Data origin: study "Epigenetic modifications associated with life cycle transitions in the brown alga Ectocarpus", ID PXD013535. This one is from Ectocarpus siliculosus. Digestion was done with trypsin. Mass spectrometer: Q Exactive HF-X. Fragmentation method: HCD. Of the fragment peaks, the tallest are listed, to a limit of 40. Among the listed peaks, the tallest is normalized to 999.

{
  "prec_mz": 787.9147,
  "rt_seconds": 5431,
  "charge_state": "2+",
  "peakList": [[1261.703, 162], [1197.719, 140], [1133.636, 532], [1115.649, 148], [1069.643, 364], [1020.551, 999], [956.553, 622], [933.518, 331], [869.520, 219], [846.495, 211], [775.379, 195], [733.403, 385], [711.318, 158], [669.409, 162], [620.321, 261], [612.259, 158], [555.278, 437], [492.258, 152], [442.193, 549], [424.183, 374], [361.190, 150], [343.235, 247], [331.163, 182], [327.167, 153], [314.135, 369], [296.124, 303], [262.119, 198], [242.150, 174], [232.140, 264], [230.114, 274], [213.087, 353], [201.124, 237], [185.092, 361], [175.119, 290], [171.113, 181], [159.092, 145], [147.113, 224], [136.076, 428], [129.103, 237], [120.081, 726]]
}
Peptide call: DPTQLSSILQM(+15.99)IGR (confidence 0.99)
Modified residues: oxidation on M11 | Molecular formula: C66H115N19O23S | Theoretical neutral mass: 1573.8134 Da | Matched intensity: 72% | Cleavages seen: 11 of 13 | Species: Ectocarpus siliculosus | Measured neutral mass: 1573.815 Da | Order not fixed by the main ion series: D1-P2, M11-I12
Matched peaks: 171.113 -> int. IG | 175.119 -> y1 | 185.092 -> a2 | 201.124 -> int. LS | 213.087 -> b2 | 230.114 -> int. TQ | 232.140 -> y2 | 242.150 -> int. QL | 296.124 -> b3-H2O | 314.135 -> b3 | 327.167 -> int. PTQ | 424.183 -> b4-H2O | 442.193 -> b4 | 492.258 -> y4 | 555.278 -> b5 | 620.321 -> y5 | 669.409 -> y6-CH4SO | 733.403 -> y6 | 846.495 -> y7 | 869.520 -> y8-CH4SO | 933.518 -> y8 | 956.553 -> y9-CH4SO | 1020.551 -> y9 | 1069.643 -> y10-CH4SO | 1133.636 -> y10 | 1261.703 -> y11